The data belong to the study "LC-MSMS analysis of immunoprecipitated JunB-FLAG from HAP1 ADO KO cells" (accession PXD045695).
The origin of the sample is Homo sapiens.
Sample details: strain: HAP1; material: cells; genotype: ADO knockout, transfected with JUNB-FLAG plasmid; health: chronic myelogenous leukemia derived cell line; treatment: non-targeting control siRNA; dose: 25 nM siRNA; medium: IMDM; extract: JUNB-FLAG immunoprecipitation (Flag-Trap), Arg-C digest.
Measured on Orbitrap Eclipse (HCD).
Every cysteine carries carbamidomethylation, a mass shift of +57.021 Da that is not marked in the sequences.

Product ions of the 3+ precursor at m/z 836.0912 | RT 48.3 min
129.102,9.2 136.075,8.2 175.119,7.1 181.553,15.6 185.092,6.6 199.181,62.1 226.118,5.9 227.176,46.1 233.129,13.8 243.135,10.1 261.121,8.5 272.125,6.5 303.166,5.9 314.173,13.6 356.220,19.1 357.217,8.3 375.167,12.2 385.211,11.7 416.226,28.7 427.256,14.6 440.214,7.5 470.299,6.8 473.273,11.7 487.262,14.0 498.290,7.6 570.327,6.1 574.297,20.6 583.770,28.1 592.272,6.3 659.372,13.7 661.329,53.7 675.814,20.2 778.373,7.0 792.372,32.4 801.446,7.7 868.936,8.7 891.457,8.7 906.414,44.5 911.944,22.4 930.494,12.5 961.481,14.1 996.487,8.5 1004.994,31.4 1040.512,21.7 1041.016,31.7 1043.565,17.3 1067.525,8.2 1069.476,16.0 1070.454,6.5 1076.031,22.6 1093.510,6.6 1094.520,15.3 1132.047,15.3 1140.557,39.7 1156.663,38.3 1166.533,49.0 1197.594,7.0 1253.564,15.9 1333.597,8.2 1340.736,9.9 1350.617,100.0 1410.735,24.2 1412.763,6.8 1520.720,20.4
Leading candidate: LLEAASVSSKGLPSPYNMSSAPGSR [secure, 99%]
Molecular formula: C107H176N30O37S; Precursor mass error: -0.6 ppm; Intensity explained: 83%; Backbone bonds with an ion: 19 of 24; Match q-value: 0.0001; From protein: Desmoplakin (DSP, P15924); Residues: 2802-2826; Protein's organism: Homo sapiens; Observed mass: 2505.252 Da; Stretches of unproven order: S8-K10, P22-S24
Peak annotations: 1350.617 -> y13+; 199.181 -> a2+; 661.329 -> y7+; 1166.533 -> y11+; 227.176 -> b2+; 906.414 -> y9+; 1140.557 -> y23++; 1156.663 -> b12+; 792.372 -> y8+; 1041.016 -> y21++ iso1; 1004.994 -> y20++; 416.226 -> y4+; 583.770 -> y11++; 1076.031 -> y22++; 911.944 -> y18++; 1040.512 -> y21++; 574.297 -> y6+; 1520.720 -> y15+; 675.814 -> y13++; 356.220 -> b3+; 1043.565 -> b11+; 1069.476 -> y10+; 1253.564 -> y12+; 1132.047 -> y23-NH3++; 427.256 -> b4+; 961.481 -> y19++; 487.262 -> y5+; 314.173 -> int. LEA; 375.167 -> int. PYN; 385.211 -> int. LEAA; 243.135 -> int. LE; 1340.736 -> b14+; 996.487 -> y20-NH3++; 1333.597 -> y13-NH3+; 1067.525 -> y22-NH3++; 136.075 -> Y immonium; 498.290 -> b5+; 175.119 -> y1+; 470.299 -> a5+; 185.092 -> int. PS; 272.125 -> int. EAA; 570.327 -> b12-NH3++; 226.118 -> int. APG; 303.166 -> int. SSK